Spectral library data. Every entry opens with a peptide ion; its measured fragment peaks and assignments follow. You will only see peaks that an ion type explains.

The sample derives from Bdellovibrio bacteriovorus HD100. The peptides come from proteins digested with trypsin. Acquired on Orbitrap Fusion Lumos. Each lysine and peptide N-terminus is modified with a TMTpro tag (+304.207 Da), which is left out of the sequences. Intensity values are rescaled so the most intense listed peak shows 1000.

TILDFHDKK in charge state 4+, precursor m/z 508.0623
747.456,1000 <b4>
499.827,928 <y3^2+>
451.320,915 <y1>
110.071,756 <H immonium>
519.345,472 <b2>
379.240,421 <y4^3+>
406.261,401 <b1>
568.357,400 <y4^2+>
442.314,360 <y2^2+>
305.214,218 <tag ion>
894.524,186 <b5>
632.429,160 <b3>
641.890,158 <y5^2+>
285.134,143 <internal FH>
428.262,134 <y5^3+>
699.405,130 <y6^2+>
755.951,93 <y7^2+>
Reliability: 0.99

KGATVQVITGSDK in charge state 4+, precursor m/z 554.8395
597.378,1000 <b6^2+>
483.814,397 <b4^2+>
533.349,391 <b5^2+>
646.912,374 <b7^2+>
710.400,180 <y4>
811.447,173 <y5>
451.319,172 <y1>
474.809,130 <b4-18^2+>
566.346,120 <y2>
653.378,94 <y3>
433.291,89 <b3^2+>
305.214,31 <tag ion>
793.437,28 <y5-18>
703.455,28 <b8^2+>
692.389,23 <y4-18>
397.223,22 <y5-18^2+>
215.139,21 <internal IT>
369.261,21 <b1^2+>
346.698,18 <y4-18^2+>
638.404,18 <b7-17^2+>
397.772,15 <b2^2+>
Reliability: 0.99

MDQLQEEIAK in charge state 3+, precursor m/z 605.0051
679.339,1000 <b3>
522.356,874 <y2>
451.319,600 <y1>
792.421,466 <b4>
551.280,289 <b2>
635.440,244 <y3>
920.481,159 <b5>
436.254,127 <b1>
258.108,109 <internal QE>
241.082,108 <internal EE-18>
1178.566,104 <b7>
305.214,90 <tag ion>
259.092,80 <internal EE>
893.525,77 <y5>
764.485,74 <y4>
1049.525,72 <b6>
651.344,68 <a3>
775.397,43 <b4-17>
242.150,38 <internal QL>
Reliability: 0.99

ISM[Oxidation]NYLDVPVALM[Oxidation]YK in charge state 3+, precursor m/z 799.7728
766.405,1000 <b4>
614.381,949 <y2>
451.319,841 <y1>
1157.576,598 <b7>
697.417,577 <y3-64>
268.165,556 <internal PVA>
418.298,548 <b1>
761.415,411 <y3>
1093.581,401 <b7-64>
652.362,373 <b3>
1077.658,359 <y7-64>
571.332,352 <y7^2+>
929.469,350 <b5>
1256.653,317 <b8>
945.536,290 <y5>
305.214,264 <tag ion>
881.540,258 <y5-64>
505.328,248 <b2>
874.503,240 <y4>
Reliability: 0.99